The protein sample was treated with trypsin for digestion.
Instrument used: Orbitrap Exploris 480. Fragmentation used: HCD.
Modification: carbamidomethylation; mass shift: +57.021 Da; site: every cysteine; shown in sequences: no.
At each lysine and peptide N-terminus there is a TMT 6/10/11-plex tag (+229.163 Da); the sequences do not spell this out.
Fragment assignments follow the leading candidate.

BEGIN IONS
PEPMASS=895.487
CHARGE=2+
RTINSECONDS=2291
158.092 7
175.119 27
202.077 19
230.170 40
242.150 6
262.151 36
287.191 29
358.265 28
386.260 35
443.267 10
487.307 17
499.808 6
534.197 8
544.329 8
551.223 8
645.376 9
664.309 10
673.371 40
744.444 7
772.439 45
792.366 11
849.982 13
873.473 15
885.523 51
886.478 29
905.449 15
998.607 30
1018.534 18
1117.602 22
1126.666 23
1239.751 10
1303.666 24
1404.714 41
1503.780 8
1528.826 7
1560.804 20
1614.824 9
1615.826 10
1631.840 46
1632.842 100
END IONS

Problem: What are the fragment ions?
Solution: y1-NH3+ at 158.09, y1+ at 175.12, intact tag at 230.17, internal LQ at 242.15, y2+ at 262.15, b1+ at 287.19, a2+ at 358.27, b2+ at 386.26, b3+ at 487.31, y4-NH3+ at 534.20, b4+ at 544.33, y4+ at 551.22, a5+ at 645.38, y5+ at 664.31, b5+ at 673.37, a6+ at 744.44, b6+ at 772.44, y6+ at 792.37, b7+ at 885.52, precursor-H2O++ at 886.48, y7+ at 905.45, b8+ at 998.61, y8+ at 1018.53, y9+ at 1117.60, b9+ at 1126.67, b10+ at 1239.75, y11+ at 1303.67, y12+ at 1404.71, y13+ at 1503.78, b12+ at 1528.83

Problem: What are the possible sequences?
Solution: GVTGEVLLQLCESR [firm]

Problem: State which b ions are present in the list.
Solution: b1, b2, b3, b4, b5, b6, b7, b8, b9, b10 and b12.